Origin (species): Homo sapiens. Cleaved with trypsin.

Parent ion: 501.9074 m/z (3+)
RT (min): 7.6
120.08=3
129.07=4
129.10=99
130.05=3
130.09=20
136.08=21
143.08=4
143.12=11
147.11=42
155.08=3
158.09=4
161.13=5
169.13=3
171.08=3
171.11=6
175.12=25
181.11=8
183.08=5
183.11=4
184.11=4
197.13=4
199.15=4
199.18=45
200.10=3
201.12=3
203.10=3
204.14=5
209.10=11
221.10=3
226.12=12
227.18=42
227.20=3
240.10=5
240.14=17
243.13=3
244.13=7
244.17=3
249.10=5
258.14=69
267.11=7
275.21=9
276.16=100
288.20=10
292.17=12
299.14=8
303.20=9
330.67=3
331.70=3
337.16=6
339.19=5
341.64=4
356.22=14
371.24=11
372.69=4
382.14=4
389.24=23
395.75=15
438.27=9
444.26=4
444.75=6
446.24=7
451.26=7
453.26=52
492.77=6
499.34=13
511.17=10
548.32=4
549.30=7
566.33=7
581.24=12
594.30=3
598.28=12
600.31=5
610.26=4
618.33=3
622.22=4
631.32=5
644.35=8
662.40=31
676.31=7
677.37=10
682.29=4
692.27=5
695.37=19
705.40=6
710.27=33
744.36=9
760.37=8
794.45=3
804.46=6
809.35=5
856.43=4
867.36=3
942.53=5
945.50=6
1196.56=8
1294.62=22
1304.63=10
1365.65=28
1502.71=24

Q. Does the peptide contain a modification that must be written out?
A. Yes. Mods: deamidation on Q6.

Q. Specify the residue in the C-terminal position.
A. K, that is, lysine.

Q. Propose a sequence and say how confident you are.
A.
1) AQHEDQ[Deamidated]VEQYKK 99%

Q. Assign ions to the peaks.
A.
| m/z | ion |
|---|---|
| 147.11 | y(1) +K |
| 275.21 | y(2) +K |
| 438.27 | y(3) +Y |
| 566.33 | y(4) +Q |
| 695.37 | y(5) +E |
| 794.45 | y(6) +V |
| 1304.63 | y(10) |
| 200.10 | b(2) +AQ |
| 337.16 | b(3) +H |
| 581.24 | b(5) +ED |
| 710.27 | b(6) +Q[Deamidated] |
| 809.35 | b(7) +V |
| 129.10 | y(1)-H2O |
| 130.09 | y(1)-NH3 |
| 548.32 | y(4)-H2O |
| 549.30 | y(4)-NH3 |
| 677.37 | y(5)-H2O |
| 339.19 | y(5)-H2O²⁺ |
| 183.08 | b(2)-NH3 |
| 692.27 | b(6)-H2O |
| 682.29 | a(6) |
| 136.08 | immonium Y |

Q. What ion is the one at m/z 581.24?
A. The annotation at m/z 581.24 is b(5), which stands for the first 5 residues (AQHED), charge 1+.

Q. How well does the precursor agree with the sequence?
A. Error +0.2 ppm vs. calculated m/z 501.9073.

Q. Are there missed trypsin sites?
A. 1 altogether: after K11.